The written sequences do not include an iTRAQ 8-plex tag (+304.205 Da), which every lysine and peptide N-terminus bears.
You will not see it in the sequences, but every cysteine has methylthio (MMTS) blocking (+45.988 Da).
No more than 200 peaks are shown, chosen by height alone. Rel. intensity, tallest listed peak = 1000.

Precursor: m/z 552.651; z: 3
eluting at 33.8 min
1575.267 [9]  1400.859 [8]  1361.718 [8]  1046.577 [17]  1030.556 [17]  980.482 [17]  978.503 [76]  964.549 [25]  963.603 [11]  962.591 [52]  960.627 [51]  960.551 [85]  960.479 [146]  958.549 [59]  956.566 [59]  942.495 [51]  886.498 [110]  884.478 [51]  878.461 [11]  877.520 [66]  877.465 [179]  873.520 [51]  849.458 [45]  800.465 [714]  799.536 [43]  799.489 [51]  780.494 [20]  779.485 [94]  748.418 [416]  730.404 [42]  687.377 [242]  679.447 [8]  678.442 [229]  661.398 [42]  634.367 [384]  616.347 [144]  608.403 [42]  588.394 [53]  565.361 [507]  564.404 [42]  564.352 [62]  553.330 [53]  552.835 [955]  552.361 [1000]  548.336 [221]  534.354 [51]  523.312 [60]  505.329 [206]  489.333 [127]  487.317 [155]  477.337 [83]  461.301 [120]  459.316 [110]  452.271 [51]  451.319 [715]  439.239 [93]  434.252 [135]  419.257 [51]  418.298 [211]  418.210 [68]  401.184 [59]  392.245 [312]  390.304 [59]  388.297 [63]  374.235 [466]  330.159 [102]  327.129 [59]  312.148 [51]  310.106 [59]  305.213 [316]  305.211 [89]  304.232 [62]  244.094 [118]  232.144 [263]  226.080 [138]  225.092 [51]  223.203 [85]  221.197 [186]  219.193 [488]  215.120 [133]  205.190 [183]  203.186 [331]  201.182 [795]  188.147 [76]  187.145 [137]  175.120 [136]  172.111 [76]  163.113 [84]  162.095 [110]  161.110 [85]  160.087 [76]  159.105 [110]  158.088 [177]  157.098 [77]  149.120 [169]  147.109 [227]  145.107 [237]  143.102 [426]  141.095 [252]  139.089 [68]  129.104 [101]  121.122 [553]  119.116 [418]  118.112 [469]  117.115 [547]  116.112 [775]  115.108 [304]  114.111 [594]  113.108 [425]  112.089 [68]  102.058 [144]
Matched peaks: y1 +K at 451.319; y2 +N at 565.361; y3 +L at 678.442; y4 +T at 779.485; b1 +S at 392.245; b2 +L at 505.329; b3 +E at 634.367; b4 +N at 748.418; b5 +E at 877.465; b6 +T at 978.503; y2-17 at 548.336; b2-18 at 487.317; b4-18 at 730.404; b6-18 at 960.479; a2 at 477.337; a5 at 849.458; cleaved tag at 305.213; reporter at 113.108; reporter at 114.111; reporter at 115.108; reporter at 116.112; reporter at 117.115; reporter at 118.112; reporter at 119.116; reporter at 121.122; y3 13C at 679.447; y4 13C at 780.494; b5 13C at 878.461
Call: SLENETLNK
Match probability: 0.99
Formula: C57[13C]14H122N18[15N]2O24
Monoisotopic mass: 1654.9351 Da
Backbone bonds with an ion: 8 of 8
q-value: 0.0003
Source protein: Eukaryotic translation initiation factor 4B (EIF4B, P23588)
Residues: 445-453
Protein's organism: Homo sapiens
Order not shown by the fragments: none

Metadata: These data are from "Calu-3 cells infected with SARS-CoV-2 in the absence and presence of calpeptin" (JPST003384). Species sampled: Homo sapiens. Recorded for this sample: strain: Calu-3; material: cells. The peptides come from proteins digested with trypsin. Instrument | TripleTOF 5600.